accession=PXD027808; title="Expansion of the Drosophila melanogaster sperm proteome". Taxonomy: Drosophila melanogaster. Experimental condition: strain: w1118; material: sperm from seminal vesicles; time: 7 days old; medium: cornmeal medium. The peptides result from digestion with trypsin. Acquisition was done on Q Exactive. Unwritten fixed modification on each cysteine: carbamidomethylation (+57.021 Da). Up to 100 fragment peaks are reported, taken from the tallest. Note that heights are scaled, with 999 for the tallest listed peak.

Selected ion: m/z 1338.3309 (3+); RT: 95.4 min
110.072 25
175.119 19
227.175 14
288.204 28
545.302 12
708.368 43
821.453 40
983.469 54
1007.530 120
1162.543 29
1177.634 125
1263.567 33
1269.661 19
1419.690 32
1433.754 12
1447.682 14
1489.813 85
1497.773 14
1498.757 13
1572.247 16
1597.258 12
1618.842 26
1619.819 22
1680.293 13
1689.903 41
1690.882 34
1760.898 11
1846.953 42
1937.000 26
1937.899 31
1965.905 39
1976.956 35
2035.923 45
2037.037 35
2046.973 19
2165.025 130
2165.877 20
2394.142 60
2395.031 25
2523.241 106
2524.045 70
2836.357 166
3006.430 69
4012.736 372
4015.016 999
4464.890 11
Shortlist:
- ILAELDTDRIEVENCGHAESAAEGAALGIWLYQELR, 0.45
- ILAELDTDRIEVENCGHAESAAEGAALGIWIYQELR, 0.45
The I/L forms fit the peaks equally well.
Annotation for the first candidate:
mz,ion
110.072,imm H
175.119,y1
227.175,b2
288.204,y2
545.302,y4
708.368,y5
821.453,y6
983.469,b17++
1007.530,y7
1162.543,b21++
1177.634,y9
1269.661,b11
1489.813,y13
1497.773,b13
1618.842,y14
1689.903,y15
1760.898,y16
1965.905,b17
2836.357,b27
3006.430,b29